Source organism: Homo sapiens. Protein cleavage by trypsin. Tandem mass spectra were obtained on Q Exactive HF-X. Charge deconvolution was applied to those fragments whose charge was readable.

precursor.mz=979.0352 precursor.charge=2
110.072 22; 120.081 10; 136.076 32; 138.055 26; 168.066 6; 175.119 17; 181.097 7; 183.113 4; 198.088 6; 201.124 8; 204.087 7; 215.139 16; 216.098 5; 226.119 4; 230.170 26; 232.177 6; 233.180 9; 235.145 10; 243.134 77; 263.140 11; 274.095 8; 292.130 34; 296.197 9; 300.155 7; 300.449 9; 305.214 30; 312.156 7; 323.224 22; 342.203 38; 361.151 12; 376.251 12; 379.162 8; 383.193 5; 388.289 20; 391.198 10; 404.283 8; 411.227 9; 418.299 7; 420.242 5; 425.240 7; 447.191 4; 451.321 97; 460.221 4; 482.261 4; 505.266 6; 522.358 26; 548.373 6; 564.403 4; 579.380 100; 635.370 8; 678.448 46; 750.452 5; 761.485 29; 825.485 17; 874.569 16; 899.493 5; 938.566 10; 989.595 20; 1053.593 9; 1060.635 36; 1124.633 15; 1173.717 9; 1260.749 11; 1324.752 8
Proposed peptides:
* LEVYQSIADLM[Oxidation]VGAK[TMTpro] (0.99)
Mods: oxidation on M11 and a TMTpro tag on K15
Theoretical neutral mass: 1956.0563 Da
Precursor mass error: -0.2 ppm
Share of listed intensity explained: 72%
Cleavages seen: 12 of 14
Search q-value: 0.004
Organism: Homo sapiens
Neutral mass: 1956.056 Da
Peaks accounted for:
110.072 22 "?"; 120.081 10 "?"; 136.076 32 "imm Y"; 138.055 26 "?"; 168.066 6 "?"; 175.119 17 "?"; 181.097 7 "?"; 183.113 4 "int SI-H2O"; 198.088 6 "int QS-H2O"; 201.124 8 "int SI"; 204.087 7 "?"; 215.139 16 "a2"; 216.098 5 "int QS"; 226.119 4 "?"; 230.170 26 "?"; 232.177 6 "?"; 233.180 9 "?"; 235.145 10 "int VY-CO"; 243.134 77 "b2"; 263.140 11 "int VY"; 274.095 8 "?"; 292.130 34 "int YQ"; 296.197 9 "?"; 300.155 7 "int IAD"; 300.449 9 "?"; 305.214 30 "cleaved tag"; 312.156 7 "?"; 323.224 22 "?"; 342.203 38 "b3"; 361.151 12 "int YQS-H2O"; 376.251 12 "?"; 379.162 8 "int YQS"; 383.193 5 "?"; 388.289 20 "?"; 391.198 10 "int VYQ"; 404.283 8 "?"; 411.227 9 "?"; 418.299 7 "?"; 420.242 5 "?"; 425.240 7 "?"; 447.191 4 "int ADLM[Oxidation]"; 451.321 97 "y1"; 460.221 4 "?"; 482.261 4 "?"; 505.266 6 "b4"; 522.358 26 "y2"; 548.373 6 "?"; 564.403 4 "?"; 579.380 100 "y3"; 635.370 8 "?"; 678.448 46 "y4"; 750.452 5 "?"; 761.485 29 "y5-CH4SO"; 825.485 17 "y5"; 874.569 16 "y6-CH4SO"; 899.493 5 "?"; 938.566 10 "y6"; 989.595 20 "y7-CH4SO"; 1053.593 9 "y7"; 1060.635 36 "y8-CH4SO"; 1124.633 15 "y8"; 1173.717 9 "y9-CH4SO"; 1260.749 11 "y10-CH4SO"; 1324.752 8 "y10"